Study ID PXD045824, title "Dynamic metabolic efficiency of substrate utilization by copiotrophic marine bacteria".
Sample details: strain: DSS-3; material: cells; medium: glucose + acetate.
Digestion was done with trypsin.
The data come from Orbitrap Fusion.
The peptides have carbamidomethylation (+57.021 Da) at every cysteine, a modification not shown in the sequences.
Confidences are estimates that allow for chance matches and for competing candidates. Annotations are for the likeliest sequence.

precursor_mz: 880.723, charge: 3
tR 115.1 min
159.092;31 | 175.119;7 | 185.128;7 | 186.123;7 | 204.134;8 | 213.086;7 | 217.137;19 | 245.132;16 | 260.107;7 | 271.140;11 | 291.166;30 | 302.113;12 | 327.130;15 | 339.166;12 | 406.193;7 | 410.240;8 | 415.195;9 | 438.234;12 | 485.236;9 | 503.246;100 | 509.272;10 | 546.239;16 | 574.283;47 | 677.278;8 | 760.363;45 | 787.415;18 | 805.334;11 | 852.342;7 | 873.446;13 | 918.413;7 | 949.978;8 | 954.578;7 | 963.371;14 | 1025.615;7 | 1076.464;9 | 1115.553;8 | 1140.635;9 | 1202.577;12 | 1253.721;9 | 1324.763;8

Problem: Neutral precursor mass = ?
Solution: By the relation M = (m/z − 1.00728) × 3, M is 2639.147 Da.

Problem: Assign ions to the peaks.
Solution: 204.134 -> y2+ +GK | 291.166 -> y3+ +S | 406.193 -> y4+ +D | 503.246 -> y5+ +P | 574.283 -> y6+ +A | 760.363 -> y7+ +W | 873.446 -> y8+ +I | 1115.553 -> y11+ +GGQ | 1202.577 -> y12+ +S | 918.413 -> y19++ | 245.132 -> b2+ +ML | 546.239 -> b4+ +WD | 677.278 -> b5+ +M | 805.334 -> b6+ +Q | 186.123 -> y2-H2O+ | 485.236 -> y5-H2O+ | 217.137 -> a2+ | 213.086 -> internal PD | 260.107 -> internal MQ | 302.113 -> internal WD | 327.130 -> internal PGGD | 415.195 -> internal LWD | 159.092 -> Imm-W

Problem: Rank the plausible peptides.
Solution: MLWDMQPGGDGSYSGGQIWAPDSGK
Chance of being right: 99%

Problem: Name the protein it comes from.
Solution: DUF2147 domain-containing protein (SPO1159, Q5LU96, Ruegeria pomeroyi), residues 74 to 98.